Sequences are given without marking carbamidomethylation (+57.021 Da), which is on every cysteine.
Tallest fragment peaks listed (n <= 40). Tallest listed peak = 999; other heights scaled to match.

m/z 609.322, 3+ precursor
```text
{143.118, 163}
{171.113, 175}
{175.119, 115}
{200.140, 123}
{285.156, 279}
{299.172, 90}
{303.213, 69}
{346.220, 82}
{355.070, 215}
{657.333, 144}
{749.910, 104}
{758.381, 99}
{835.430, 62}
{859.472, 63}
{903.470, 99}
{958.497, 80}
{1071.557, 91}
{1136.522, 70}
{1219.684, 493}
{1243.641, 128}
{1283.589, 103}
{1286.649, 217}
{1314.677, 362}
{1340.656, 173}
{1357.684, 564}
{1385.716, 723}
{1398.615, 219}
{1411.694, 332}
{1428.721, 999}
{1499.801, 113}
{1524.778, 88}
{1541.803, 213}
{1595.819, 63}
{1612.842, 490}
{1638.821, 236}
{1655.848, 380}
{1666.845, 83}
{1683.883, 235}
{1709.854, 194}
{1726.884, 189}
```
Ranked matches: {"VANLAASQPDREVEK[+43.0058]R": 0.75}
Assignments: 143.118 a2, 171.113 b2, 175.119 y1, 285.156 b3, 299.172 int ANL, 346.220 y2, 835.430 b9-NH3, 859.472 y6, 1071.557 y8, 1286.649 y10, 1340.656 y11-NH3, 1357.684 y11, 1411.694 y12-NH3, 1428.721 y12, 1524.778 y13-NH3, 1541.803 y13, 1638.821 y14-NH3, 1655.848 y14, 1709.854 y15-NH3, 1726.884 y15

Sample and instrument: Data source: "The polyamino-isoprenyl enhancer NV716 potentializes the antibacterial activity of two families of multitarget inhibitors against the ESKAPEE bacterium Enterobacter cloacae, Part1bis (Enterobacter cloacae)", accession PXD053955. Organism: Enterobacter cloacae. Conditions of this sample: strain: ATCC 23355; material: cell lysate; extract: streptavidin enrichment of click-labelled proteins. The peptides come from proteins digested with trypsin. The measurements were made on Q Exactive Plus. The software merged each recognised isotope cluster into one peak at charge 1.